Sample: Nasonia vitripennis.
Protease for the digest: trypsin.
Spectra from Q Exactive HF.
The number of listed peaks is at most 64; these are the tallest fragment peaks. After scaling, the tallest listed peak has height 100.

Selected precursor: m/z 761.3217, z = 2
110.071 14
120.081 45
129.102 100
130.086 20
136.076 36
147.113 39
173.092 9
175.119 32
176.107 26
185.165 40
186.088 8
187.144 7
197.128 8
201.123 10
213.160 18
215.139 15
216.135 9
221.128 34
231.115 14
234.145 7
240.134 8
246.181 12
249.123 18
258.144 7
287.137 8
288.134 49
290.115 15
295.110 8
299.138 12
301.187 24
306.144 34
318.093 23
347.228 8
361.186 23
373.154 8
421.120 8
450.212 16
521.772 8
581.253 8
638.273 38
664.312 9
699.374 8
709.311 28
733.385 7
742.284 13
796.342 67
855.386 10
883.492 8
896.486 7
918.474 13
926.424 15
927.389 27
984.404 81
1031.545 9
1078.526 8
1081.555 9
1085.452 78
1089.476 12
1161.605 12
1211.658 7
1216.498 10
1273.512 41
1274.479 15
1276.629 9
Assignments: 120.081 -> immonium F; 175.119 -> y(1); 221.128 -> a(2); 231.115 -> b(2)-H2O; 249.123 -> b(2); 288.134 -> b(3)-H2O; 290.115 -> internal TGM; 306.144 -> b(3); 450.212 -> y(4); 581.253 -> y(5); 638.273 -> y(6); 709.311 -> y(7); 796.342 -> y(8); 927.389 -> y(9); 984.404 -> y(10); 1085.452 -> y(11); 1273.512 -> y(13)
Call: FTGMTGMSAGMGSMR (confident)
Molecular formula: C60H100N18O20S4
Bonds covered: 11 of 14
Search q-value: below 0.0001
From protein: adenosine kinase (A0A7M7QQM6)
Residues: 258-272
Precursor neutral mass: 1520.629 Da